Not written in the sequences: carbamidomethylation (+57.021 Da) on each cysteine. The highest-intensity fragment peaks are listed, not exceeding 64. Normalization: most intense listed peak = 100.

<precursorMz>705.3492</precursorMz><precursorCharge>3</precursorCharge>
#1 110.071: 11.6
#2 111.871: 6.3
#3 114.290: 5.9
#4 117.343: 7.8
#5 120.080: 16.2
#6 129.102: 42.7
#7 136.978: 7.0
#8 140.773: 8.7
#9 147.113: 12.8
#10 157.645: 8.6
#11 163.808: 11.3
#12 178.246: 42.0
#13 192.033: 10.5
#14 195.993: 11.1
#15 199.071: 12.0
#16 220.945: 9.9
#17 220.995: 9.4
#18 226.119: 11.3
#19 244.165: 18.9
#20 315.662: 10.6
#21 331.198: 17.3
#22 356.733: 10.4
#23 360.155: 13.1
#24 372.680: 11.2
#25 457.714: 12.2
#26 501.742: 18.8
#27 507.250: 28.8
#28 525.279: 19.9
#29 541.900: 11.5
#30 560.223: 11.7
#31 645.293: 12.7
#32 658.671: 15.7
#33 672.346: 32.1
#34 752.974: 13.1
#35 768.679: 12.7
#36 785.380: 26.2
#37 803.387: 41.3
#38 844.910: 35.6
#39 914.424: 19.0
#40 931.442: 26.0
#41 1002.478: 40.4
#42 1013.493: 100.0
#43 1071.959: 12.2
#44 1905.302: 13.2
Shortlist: {"[Delta:H(2)C(2)]-DGVKPFDLDVAQMFGHSPK": "fair, 80%"}
Fragment ions: imm H 110.071 | imm F 120.080 | y_1-H2O 129.102 | y_1 147.113 | b_2 199.071 | y_4-NH3(2+) 226.119 | y_2 244.165 | y_3 331.198 | PFD internal 360.155 | y_8-NH3(2+) 457.714 | y_9(2+) 501.742 | b_9(2+) 507.250 | y_5 525.279 | y_6 672.346 | b_7 785.380 | y_7 803.387 | y_15(2+) 844.910 | y_8-NH3 914.424 | y_8 931.442 | y_9 1002.478 | b_9 1013.493

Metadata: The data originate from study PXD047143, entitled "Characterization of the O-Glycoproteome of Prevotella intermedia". The origin of the sample is Prevotella intermedia ATCC 25611 = DSM 20706. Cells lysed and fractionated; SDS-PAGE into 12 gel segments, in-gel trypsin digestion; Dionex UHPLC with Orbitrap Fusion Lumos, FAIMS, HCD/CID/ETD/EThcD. The sample: strain: ATCC 25611. Protease for the digest: trypsin. Run on Orbitrap Fusion Lumos.